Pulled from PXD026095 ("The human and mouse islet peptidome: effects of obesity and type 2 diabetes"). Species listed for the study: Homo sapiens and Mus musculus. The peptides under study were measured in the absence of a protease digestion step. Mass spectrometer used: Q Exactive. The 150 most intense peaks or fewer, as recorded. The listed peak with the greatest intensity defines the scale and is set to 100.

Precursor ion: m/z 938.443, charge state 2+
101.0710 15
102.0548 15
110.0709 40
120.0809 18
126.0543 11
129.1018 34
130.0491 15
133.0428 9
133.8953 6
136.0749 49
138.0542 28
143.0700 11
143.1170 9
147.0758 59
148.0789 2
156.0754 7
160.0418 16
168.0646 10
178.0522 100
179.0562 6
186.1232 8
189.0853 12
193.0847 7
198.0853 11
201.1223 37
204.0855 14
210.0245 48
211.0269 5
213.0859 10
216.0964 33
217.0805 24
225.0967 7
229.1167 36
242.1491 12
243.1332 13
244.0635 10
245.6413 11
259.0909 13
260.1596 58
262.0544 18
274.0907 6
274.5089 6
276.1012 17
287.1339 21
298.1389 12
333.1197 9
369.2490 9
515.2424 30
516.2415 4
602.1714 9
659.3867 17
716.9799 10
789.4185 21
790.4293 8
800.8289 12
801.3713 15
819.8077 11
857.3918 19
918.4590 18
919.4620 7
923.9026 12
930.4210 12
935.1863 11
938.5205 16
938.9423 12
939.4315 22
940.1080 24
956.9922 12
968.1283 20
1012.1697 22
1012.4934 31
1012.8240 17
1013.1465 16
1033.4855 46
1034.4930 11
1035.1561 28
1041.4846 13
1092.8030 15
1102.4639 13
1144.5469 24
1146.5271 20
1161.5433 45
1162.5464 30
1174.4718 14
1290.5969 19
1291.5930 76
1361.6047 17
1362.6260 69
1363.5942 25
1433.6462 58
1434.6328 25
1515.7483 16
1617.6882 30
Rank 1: DLSQAAEQDEMRLELQ
Reliability: 0.99
Molecular formula: C76H126N22O31S | Theoretical neutral mass: 1874.8680 Da | Share of listed intensity explained: 29% | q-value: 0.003
Marked peaks: 101.0710 [Imm-Q]; 102.0548 [Imm-E]; 130.0491 [y1-17]; 147.0758 [y1]; 148.0789 [y1 M+1]; 201.1223 [a2]; 229.1167 [b2]; 242.1491 [y2-18]; 243.1332 [y2-17]; 260.1596 [y2]; 287.1339 [SQA internal]; 298.1389 [b3-18]; 515.2424 [b5]; 516.2415 [b5 M+1]; 789.4185 [y6]; 918.4590 [y7]; 919.4620 [y7 M+1]; 1033.4855 [y8]; 1034.4930 [y8 M+1]; 1144.5469 [y9-17]; 1161.5433 [y9]; 1162.5464 [y9 M+1]; 1290.5969 [y10]; 1361.6047 [y11]